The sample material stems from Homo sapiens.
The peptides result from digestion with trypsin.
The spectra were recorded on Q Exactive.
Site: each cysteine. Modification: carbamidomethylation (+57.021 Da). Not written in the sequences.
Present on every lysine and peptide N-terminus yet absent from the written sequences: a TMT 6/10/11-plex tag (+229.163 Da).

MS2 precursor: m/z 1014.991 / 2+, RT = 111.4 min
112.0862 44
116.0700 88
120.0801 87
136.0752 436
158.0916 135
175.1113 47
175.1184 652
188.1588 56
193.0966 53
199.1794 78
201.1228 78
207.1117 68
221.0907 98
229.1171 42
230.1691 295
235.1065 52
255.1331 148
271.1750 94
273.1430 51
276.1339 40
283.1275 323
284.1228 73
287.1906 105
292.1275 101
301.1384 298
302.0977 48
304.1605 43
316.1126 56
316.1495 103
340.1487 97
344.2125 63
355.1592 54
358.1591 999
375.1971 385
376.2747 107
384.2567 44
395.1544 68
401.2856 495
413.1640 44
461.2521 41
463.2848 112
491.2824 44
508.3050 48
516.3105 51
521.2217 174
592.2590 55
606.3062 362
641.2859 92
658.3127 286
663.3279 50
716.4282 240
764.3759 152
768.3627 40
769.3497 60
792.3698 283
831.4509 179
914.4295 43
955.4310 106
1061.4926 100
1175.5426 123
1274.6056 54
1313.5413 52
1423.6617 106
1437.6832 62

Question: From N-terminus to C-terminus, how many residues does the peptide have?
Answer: It has 16 residues.

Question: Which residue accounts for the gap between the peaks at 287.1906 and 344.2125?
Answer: A gap of 57.0219 fits glycine (G), residue mass 57.0215.

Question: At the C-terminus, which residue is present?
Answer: R, that is, arginine.

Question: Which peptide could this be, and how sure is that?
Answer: GGFDGEYQDDSLDLLR
Match confidence: firm

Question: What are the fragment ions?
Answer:
112.0862,R-NH3 immonium
120.0801,F immonium
136.0752,Y immonium
158.0916,y1-NH3
175.1184,y1
201.1228,internal-SL
229.1171,internal-LD
230.1691,intact tag
271.1750,y2-NH3
287.1906,b1
292.1275,internal-YQ
302.0977,internal-DGE
316.1495,internal-DSL
344.2125,b2
384.2567,y3-NH3
401.2856,y3
463.2848,a3
491.2824,b3
516.3105,y4
606.3062,b4
663.3279,b5
716.4282,y6
764.3759,a6
792.3698,b6
831.4509,y7
955.4310,b7
1313.5413,b10
1423.6617,y12

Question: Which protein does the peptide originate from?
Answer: DnaJ homolog subfamily C member 21 (DNAJC21, Q5F1R6), residues 75 to 90.

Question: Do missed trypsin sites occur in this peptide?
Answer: None were missed.